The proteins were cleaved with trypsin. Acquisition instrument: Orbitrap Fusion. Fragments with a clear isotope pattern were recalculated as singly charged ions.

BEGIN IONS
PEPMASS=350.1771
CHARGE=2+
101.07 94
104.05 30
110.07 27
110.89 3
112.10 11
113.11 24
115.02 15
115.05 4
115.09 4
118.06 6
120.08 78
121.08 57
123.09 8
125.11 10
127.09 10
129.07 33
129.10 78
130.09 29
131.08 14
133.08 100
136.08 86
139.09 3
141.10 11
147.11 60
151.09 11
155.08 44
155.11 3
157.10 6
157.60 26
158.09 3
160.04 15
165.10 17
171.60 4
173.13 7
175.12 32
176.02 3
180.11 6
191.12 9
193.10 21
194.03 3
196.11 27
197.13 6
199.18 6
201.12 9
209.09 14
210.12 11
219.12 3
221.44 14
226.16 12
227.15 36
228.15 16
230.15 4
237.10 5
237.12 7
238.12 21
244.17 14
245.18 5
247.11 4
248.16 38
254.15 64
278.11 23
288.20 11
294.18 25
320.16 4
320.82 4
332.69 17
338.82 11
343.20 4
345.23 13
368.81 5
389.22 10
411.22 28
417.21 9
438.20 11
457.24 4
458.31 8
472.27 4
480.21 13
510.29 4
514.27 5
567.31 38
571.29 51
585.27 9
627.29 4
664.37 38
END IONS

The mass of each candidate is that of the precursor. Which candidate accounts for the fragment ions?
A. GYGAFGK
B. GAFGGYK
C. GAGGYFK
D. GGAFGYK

Answer: C
Number of matched b and y ions: 2 for A, 3 for B, 5 for C and 3 for D.

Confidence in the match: almost certain
Identified fragments: a2 (101.07), F immonium (120.08), b2 (129.07), y1-H2O (129.10), y1-NH3 (130.09), Y immonium (136.08), y1 (147.11), a3 (158.09), int. GGY (278.11), y2 (294.18), y4 (514.27), y5 (571.29)